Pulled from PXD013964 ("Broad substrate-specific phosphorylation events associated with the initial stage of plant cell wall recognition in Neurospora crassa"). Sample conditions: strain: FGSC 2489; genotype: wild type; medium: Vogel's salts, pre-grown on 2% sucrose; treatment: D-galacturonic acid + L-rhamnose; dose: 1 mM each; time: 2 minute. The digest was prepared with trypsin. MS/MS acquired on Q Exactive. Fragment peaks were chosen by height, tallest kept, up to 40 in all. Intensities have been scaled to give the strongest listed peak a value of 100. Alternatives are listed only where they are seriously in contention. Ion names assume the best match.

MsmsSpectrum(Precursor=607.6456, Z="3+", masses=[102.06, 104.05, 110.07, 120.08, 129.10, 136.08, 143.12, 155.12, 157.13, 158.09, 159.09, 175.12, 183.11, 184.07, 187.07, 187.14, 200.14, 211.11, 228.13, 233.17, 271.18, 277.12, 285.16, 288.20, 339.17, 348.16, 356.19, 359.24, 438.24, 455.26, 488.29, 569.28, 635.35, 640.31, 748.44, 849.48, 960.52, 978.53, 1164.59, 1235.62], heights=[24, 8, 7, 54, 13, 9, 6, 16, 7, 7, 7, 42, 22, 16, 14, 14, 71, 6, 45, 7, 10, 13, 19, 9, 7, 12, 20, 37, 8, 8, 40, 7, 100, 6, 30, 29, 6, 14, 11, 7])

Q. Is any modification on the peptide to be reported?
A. No.

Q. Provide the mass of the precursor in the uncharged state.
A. Multiplying (m/z − 1.00728) by 3 gives a neutral mass of 1819.915 Da.

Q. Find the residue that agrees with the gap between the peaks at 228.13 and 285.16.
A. The spacing of 57.03 matches glycine (G), whose residue mass is 57.02.

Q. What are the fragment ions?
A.
imm. E: 102.06
imm. M: 104.05
imm. F: 120.08
y1-NH3: 158.09
y1: 175.12
int GE: 187.07
a2: 200.14
b2-NH3: 211.11
b2: 228.13
y2-NH3: 271.18
int FE: 277.12
b3: 285.16
y2: 288.20
b4-NH3: 339.17
int FEA: 348.16
b4: 356.19
y3: 359.24
b5-NH3: 438.24
b5: 455.26
y4: 488.29
b6-NH3: 569.28
y5: 635.35
b7-NH3: 640.31
y6: 748.44
y7: 849.48
y8-H2O: 960.52
y8: 978.53
y10: 1164.59
y11: 1235.62

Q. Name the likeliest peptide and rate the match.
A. NLGAVMAGEETLFEAIR
Probability: 0.99